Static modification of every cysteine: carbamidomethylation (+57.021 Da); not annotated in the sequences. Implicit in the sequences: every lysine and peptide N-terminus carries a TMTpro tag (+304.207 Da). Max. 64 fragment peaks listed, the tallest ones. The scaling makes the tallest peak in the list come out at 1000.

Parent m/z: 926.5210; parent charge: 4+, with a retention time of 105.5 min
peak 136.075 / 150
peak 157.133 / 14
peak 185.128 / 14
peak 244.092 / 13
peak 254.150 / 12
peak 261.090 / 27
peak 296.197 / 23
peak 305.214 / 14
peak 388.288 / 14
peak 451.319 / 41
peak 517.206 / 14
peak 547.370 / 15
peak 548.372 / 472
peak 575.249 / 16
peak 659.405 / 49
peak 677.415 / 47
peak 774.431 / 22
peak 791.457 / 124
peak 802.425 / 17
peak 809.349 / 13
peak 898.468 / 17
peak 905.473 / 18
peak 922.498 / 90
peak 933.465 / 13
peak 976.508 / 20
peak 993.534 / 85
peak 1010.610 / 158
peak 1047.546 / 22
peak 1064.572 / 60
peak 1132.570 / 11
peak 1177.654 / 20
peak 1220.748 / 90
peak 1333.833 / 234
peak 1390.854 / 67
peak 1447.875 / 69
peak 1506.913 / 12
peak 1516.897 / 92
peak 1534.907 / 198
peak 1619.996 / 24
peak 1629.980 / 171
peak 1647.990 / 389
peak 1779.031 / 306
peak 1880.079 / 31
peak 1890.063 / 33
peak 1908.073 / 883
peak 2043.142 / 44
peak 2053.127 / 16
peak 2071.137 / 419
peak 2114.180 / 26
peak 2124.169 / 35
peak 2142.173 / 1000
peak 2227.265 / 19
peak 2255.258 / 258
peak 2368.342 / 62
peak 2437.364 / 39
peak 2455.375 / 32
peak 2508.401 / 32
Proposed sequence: SGEKPLLGGSLMEYAILSAIAAMNEPK [confident]
Formula: C147[13C]21H279N33[15N]6O48S2
Calculated mass: 3702.0558 Da
Source protein: Heterochromatin protein 1-binding protein 3 (Hp1bp3, Q6P747)
Location: 329-355
Measured neutral mass: 3702.055 Da
Residues whose order the peaks leave open: S1-K4, P5-L6
What each peak is: 2142.173 is b15, 1908.073 is b13, 548.372 is y2, 2071.137 is b14, 1647.990 is b11, 1779.031 is b12, 2255.258 is b16, 1333.833 is b7, 1534.907 is b10, 1629.980 is b11-H2O, 1010.610 is b4, 136.075 is Imm-Y, 791.457 is y4, 1516.897 is b10-H2O, 922.498 is y5, 1220.748 is b6, 993.534 is y6, 1447.875 is b9, 1390.854 is b8, 2368.342 is b17, 1064.572 is y7, 659.405 is y3-H2O, 677.415 is y3, 2043.142 is a14, 451.319 is y1, 2437.364 is b18-H2O, 2124.169 is b15-H2O, 1890.063 is b13-H2O, 2455.375 is b18, 2508.401 is b19-H2O, 1880.079 is a13, 261.090 is int. ME, 2114.180 is a15, 1619.996 is a11, 774.431 is y4-NH3, 1047.546 is y7-NH3, 976.508 is y6-NH3, 1177.654 is y8, 2227.265 is a16, 905.473 is y5-NH3, 2053.127 is b14-H2O, 157.133 is int. AI-CO, 185.128 is int. AI, 305.214 is intact tag, 244.092 is int. NE, 1506.913 is a10

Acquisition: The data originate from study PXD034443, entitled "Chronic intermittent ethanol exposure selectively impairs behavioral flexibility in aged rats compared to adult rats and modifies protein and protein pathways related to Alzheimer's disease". The biological source of the sample is Rattus norvegicus. The sample: material: hippocampus; time: aged (70 weeks old at start); tmt mix: ethanol gavage and water gavage rats; fraction: 23. enzyme=trypsin. Data were collected on Q Exactive HF.